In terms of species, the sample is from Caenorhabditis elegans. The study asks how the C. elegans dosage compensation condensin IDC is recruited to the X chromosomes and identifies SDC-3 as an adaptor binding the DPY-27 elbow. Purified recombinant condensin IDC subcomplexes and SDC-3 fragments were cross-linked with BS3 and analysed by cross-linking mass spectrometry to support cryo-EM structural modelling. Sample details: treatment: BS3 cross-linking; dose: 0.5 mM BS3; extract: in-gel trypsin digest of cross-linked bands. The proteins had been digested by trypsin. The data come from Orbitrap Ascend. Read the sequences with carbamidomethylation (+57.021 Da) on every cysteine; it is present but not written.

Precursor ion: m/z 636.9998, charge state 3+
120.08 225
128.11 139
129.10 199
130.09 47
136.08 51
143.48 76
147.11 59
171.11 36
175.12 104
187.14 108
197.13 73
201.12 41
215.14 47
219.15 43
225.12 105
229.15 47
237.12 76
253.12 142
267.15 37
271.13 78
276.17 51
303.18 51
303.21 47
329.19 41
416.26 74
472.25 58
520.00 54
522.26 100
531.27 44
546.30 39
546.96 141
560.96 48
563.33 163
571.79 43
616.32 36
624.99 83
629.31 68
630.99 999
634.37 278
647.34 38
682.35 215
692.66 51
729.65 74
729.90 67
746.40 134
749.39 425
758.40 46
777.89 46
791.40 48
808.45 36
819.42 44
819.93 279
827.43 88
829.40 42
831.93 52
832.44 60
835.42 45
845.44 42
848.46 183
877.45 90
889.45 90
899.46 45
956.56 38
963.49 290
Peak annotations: 175.12 = y_1, 303.18 = y_2, 416.26 = y_3, 563.33 = y_4, 634.37 = y_5, 749.39 = y_6, 848.46 = y_7, 963.49 = y_8, 682.35 = y_12++, 746.40 = y_13++, 819.93 = y_14++, 546.96 = y_14+++, 877.45 = y_15++, 271.13 = b_2, 546.30 = b_4, 531.27 = b_9++, 253.12 = b_2-H2O, 522.26 = b_9-H2O++, 571.79 = b_10-H2O++, 629.31 = b_11-H2O++, 128.11 = a_1, 630.99 = p-H2O+++, 276.17 = int. FK, 120.08 = imm F
What it could be:
#1 [Acetyl]-IDFKANSKDVDAFLQR: probable, 85%
PTMs: acetylation on the N-terminus; Molecular formula: C85H133N23O27; Theoretical neutral mass: 1907.9741 Da; Precursor error: +1.8 ppm; Matched intensity: 65%; From protein: Condensin complex subunit dpy-26 (dpy-26, G5EGE9); Position in protein: 199-214; Organism: Caenorhabditis elegans; Observed mass: 1907.978 Da